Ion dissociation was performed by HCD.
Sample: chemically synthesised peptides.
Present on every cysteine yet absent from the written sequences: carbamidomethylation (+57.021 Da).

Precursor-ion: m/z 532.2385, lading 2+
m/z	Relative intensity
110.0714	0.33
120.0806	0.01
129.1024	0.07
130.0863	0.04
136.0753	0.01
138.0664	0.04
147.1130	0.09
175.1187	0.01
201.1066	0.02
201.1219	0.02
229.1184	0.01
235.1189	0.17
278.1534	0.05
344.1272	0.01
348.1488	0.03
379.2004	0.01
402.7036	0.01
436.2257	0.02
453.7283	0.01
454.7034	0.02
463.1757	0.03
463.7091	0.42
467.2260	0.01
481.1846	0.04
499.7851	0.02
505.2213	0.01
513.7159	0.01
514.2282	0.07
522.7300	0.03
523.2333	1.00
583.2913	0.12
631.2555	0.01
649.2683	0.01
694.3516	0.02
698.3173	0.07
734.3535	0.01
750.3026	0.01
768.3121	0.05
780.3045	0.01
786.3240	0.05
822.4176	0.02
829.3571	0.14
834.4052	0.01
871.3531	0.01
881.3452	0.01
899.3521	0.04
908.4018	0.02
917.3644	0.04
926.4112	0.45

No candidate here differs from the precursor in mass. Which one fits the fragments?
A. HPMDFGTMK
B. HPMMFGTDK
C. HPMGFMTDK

Option: A; peptide: HPMDFGTMK.

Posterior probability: 0.99
Annotated peaks: immonium H (110.0714) | immonium F (120.0806) | y1-H2O (129.1024) | y1-NH3 (130.0863) | y1 (147.1130) | b2 (235.1189) | y2 (278.1534) | int(PMD) (344.1272) | b3-H2O (348.1488) | y3 (379.2004) | y4 (436.2257) | y8-H2O^2+ (454.7034) | b4-H2O (463.1757) | y8^2+ (463.7091) | b4 (481.1846) | parent-H2O^2+ (523.2333) | y5 (583.2913) | int(PMDFGT) (649.2683) | y6 (698.3173) | b7-H2O (768.3121) | b7 (786.3240) | y7 (829.3571) | b8-H2O (899.3521) | y8-H2O (908.4018) | b8 (917.3644) | y8 (926.4112)